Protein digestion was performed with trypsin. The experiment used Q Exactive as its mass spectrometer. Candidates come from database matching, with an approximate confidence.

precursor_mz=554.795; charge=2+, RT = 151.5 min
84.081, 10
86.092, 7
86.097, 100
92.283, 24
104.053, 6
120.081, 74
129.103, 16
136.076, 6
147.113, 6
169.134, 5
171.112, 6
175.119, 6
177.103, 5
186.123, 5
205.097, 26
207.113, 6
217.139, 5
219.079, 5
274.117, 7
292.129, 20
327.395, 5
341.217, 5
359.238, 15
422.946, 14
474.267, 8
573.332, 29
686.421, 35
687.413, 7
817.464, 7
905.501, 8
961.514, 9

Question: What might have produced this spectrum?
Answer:
#1 FGSMIVDALR	near certain, 99%

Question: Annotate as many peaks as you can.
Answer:
| m/z | ion |
|---|---|
| 86.097 | immonium L/I |
| 104.053 | immonium M |
| 120.081 | immonium F |
| 175.119 | y1 |
| 177.103 | a2 |
| 205.097 | b2 |
| 219.079 | int(SM) |
| 274.117 | b3-18 |
| 292.129 | b3 |
| 359.238 | y3 |
| 474.267 | y4 |
| 573.332 | y5 |
| 686.421 | y6 |
| 817.464 | y7 |
| 961.514 | y9 |